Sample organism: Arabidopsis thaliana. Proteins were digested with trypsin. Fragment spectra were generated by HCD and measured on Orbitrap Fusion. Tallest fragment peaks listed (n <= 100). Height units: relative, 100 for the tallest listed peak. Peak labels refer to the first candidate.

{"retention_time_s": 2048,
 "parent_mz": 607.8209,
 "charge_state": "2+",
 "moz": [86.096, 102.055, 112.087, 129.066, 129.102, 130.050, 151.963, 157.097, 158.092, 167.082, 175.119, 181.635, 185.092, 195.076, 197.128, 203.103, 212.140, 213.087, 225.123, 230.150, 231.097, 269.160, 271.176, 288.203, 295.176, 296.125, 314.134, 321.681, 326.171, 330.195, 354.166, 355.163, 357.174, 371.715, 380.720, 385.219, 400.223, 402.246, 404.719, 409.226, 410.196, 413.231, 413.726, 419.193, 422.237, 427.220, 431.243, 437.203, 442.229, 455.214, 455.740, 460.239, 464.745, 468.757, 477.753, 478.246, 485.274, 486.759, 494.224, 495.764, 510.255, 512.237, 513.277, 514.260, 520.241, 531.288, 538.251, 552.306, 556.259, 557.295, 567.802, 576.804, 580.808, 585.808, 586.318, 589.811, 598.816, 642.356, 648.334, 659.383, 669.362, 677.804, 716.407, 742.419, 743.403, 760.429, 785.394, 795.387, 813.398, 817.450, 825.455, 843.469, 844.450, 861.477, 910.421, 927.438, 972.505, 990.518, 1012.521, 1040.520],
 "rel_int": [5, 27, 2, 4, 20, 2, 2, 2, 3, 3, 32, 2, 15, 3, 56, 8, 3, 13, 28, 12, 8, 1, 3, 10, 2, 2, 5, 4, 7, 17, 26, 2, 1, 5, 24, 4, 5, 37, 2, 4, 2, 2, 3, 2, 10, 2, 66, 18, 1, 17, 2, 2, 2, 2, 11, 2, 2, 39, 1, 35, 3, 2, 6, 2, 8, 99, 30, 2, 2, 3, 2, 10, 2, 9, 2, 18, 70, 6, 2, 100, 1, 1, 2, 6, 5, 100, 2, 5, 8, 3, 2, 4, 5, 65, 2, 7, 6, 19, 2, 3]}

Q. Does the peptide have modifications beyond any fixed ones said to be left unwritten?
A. Reportable modification: yes; cyclisation to pyroglutamate on the N-terminus.

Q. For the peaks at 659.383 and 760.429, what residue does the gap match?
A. Peak-to-peak difference 101.046; matches threonine (T), residue mass 101.048.

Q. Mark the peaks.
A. 659.383 y5; 760.429 y6; 531.288 y4; 598.816 precursor-H2O^2; 431.243 y7^2; 861.477 y7; 197.128 a2; 486.759 y8-H2O^2; 402.246 y3; 495.764 y8^2; 175.119 y1; 538.251 b5-H2O; 225.123 b2; 102.055 immonium E; 354.166 b3; 380.720 y6^2; 990.518 y8; 437.203 b4-H2O; 330.195 y5^2; 455.214 b4; 185.092 int TT-H2O; 213.087 int ET-H2O; 230.150 int TK; 422.237 y7-H2O^2; 288.203 y2; 813.398 b7; 203.103 int TT; 231.097 int ET; 927.438 b8; 326.171 a3; 642.356 y5-NH3; 513.277 y4-H2O; 972.505 y8-H2O; 742.419 y6-H2O; 743.403 y6-NH3; 371.715 y6-H2O^2; 795.387 b7-H2O; 844.450 y7-NH3; 86.096 immonium L/I; 843.469 y7-H2O; 321.681 y5-NH3^2; 385.219 y3-NH3; 271.176 y2-NH3; 1040.520 b9; 158.092 y1-NH3; 212.140 int TK-H2O; 427.220 a4; 556.259 b5; 514.260 y4-NH3; 485.274 int KENI; 552.306 y9^2; 112.087 immonium R-NH3; 460.239 int ETTK; 910.421 b8-NH3; 357.174 int ENI

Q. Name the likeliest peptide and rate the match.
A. {"[Gln->pyro-Glu]-QIETTKENIR": "99%"}

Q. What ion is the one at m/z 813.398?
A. That's b7 at m/z 813.398, in other words the first 7 residues (QIETTKE), charge 1+.

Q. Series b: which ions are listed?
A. b2, b3, b4, b5, b7, b8 and b9.

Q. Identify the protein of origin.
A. DExH-box ATP-dependent RNA helicase DExH12 (BRR2A, Q9SYP1), residues 662 to 671 (shared; other genes: 3).

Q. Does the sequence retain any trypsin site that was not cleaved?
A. 1 missed, following K6.